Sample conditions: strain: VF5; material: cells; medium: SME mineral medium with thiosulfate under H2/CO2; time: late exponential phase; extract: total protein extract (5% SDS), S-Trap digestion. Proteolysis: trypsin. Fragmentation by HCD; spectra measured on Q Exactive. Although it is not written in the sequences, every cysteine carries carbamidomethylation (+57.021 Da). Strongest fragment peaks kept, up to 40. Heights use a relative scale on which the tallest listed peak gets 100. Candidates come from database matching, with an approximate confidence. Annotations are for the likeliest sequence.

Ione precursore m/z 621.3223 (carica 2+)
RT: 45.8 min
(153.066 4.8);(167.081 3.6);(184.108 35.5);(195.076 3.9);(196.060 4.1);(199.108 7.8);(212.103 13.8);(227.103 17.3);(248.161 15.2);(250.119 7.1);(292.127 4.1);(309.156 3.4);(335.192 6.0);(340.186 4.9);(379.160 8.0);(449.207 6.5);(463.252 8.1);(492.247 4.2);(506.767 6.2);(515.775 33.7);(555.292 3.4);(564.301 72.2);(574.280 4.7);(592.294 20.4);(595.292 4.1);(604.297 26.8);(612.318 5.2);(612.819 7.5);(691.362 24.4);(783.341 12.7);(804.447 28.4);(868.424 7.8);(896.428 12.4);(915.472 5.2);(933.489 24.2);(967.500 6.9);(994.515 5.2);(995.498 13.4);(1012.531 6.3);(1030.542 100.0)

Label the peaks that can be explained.
m/z 248.16: y2
m/z 335.19: y3
m/z 463.25: y4
m/z 592.29: y5
m/z 691.36: y6
m/z 804.45: y7
m/z 933.49: y8
m/z 1030.54: y9
m/z 515.78: y9(2+)
m/z 564.30: y10(2+)
m/z 212.10: b2
m/z 309.16: b3
m/z 574.28: y5-H2O
m/z 915.47: y8-H2O
m/z 1012.53: y9-H2O
m/z 506.77: y9-H2O(2+)
m/z 555.29: y10-H2O(2+)
m/z 195.08: b2-NH3
m/z 292.13: b3-NH3
m/z 184.11: a2
m/z 612.32: prec-H2O(2+)
m/z 199.11: internal PE-CO
m/z 227.10: internal PE
m/z 340.19: internal PEL
m/z 612.82: prec-H2O(2+) isotope

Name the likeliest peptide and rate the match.
NPPELVEQSTK
How sure: 99%

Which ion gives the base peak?
Ion: y9. m/z: 1030.542. Corresponds to the last 9 residues (PELVEQSTK), charge 1+.

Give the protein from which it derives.
ATP synthase subunit beta (atpD, O67828), residues 126 to 136.